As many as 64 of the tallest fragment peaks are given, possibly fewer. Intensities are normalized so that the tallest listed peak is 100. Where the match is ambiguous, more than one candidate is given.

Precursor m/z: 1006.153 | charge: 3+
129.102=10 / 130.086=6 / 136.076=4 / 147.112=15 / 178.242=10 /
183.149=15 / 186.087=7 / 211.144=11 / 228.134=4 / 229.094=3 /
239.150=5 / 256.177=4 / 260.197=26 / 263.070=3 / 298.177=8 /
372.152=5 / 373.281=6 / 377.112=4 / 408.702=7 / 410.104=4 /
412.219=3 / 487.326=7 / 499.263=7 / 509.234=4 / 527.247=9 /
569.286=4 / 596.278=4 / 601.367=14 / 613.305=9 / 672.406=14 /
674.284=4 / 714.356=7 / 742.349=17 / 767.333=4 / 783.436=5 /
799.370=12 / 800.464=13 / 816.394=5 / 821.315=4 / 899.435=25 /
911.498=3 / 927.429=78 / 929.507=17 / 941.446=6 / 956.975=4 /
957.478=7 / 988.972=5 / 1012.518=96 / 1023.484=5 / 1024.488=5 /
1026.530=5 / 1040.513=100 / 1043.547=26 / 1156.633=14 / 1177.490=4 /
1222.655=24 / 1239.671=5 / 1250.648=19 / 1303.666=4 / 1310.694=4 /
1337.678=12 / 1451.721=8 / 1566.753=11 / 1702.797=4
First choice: VRNENEGQLPLSNDM[+15.9949]M[+15.9949]LNEQANNILK
How sure: 99%
Modified residues: oxidation on M15 and oxidation on M16 | Matched intensity: 93% | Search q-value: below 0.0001 | Stretches of unproven order: V1-R2, N3-E4
Identified fragments: 129.102 (y1-18), 130.086 (y1-17), 147.112 (y1), 183.149 (internal LP-28), 186.087 (internal GQ), 211.144 (internal LP), 228.134 (internal LN), 229.094 (internal NN), 239.150 (b2-17), 256.177 (b2), 260.197 (y2), 263.070 (internal DM[+15.9949]), 298.177 (internal PLS), 372.152 (internal NEQ), 373.281 (y3), 377.112 (internal NDM[+15.9949]), 410.104 (internal DM[+15.9949]M[+15.9949]), 412.219 (internal PLSN), 487.326 (y4), 499.263 (b4), 527.247 (internal PLSND), 569.286 (b10^2), 596.278 (b5-17), 601.367 (y5), 613.305 (b5), 672.406 (y6), 674.284 (internal PLSNDM[+15.9949]), 714.356 (a6), 742.349 (b6), 783.436 (y7-17), 799.370 (b7), 800.464 (y7), 899.435 (a8), 911.498 (y8-18), 927.429 (b8), 929.507 (y8), 956.975 (y17-64^2), 957.478 (y17-64^2+i), 988.972 (y17^2), 1012.518 (a9), 1023.484 (b9-17), 1024.488 (b9-17+i), 1026.530 (y9-17), 1040.513 (b9), 1043.547 (y9), 1156.633 (y10), 1222.655 (a11), 1239.671 (y11-64), 1250.648 (b11), 1303.666 (y11), 1337.678 (b12), 1451.721 (b13), 1566.753 (b14), 1702.797 (y15-64)

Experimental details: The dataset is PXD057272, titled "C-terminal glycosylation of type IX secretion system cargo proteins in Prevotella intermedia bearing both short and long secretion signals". The biological material was derived from Prevotella intermedia ATCC 25611 = DSM 20706. Sample conditions: strain: ATCC 25611; medium: brain-heart infusion and tryptic soy broth with hemin, vitamin K and cysteine; time: 24 h growth. The peptides come from proteins digested with trypsin. The mass spectrometer was Orbitrap Fusion Lumos.